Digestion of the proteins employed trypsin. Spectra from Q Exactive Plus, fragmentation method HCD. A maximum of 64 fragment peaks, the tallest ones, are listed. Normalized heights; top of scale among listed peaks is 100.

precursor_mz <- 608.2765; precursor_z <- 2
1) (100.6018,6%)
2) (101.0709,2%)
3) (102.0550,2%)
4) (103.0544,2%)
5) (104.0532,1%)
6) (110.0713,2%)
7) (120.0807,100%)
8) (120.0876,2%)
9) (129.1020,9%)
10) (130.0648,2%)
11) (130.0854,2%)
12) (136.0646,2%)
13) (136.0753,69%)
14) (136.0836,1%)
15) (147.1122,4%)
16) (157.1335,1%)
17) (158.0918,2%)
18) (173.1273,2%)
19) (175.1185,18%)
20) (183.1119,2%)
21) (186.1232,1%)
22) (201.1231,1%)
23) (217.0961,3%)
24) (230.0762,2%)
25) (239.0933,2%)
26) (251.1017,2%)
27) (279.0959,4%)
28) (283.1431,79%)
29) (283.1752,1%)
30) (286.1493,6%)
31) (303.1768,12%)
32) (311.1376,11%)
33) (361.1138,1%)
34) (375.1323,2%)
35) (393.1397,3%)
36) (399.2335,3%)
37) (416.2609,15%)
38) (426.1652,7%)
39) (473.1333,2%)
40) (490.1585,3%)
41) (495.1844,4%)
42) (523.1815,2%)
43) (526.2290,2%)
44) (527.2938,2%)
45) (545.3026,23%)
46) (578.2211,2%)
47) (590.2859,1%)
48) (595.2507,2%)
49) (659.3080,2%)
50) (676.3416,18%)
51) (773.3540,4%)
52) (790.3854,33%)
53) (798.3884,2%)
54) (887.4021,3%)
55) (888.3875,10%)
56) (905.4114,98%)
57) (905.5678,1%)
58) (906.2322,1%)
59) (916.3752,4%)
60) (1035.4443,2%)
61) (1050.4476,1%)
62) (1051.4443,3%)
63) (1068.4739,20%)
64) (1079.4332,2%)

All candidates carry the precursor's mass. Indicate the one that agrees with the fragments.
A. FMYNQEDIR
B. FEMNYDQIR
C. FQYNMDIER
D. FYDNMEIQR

D (FYDNMEIQR).

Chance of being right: 99%
Ion assignments: 101.0709 is Q immonium | 102.0550 is E immonium | 104.0532 is M immonium | 120.0807 is F immonium | 136.0753 is Y immonium | 158.0918 is y1-NH3 | 175.1185 is y1 | 230.0762 is int. DN | 251.1017 is int. YD-CO | 279.0959 is int. YD | 283.1431 is a2 | 286.1493 is y2-NH3 | 303.1768 is y2 | 311.1376 is b2 | 361.1138 is int. DNM | 375.1323 is int. NME | 393.1397 is int. YDN | 399.2335 is y3-NH3 | 416.2609 is y3 | 426.1652 is b3 | 490.1585 is int. DNME | 523.1815 is b4-NH3 | 526.2290 is y8-NH3²⁺ | 527.2938 is y4-H2O | 545.3026 is y4 | 676.3416 is y5 | 773.3540 is y6-NH3 | 790.3854 is y6 | 887.4021 is y7-H2O | 888.3875 is y7-NH3 | 905.4114 is y7 | 1051.4443 is y8-NH3 | 1068.4739 is y8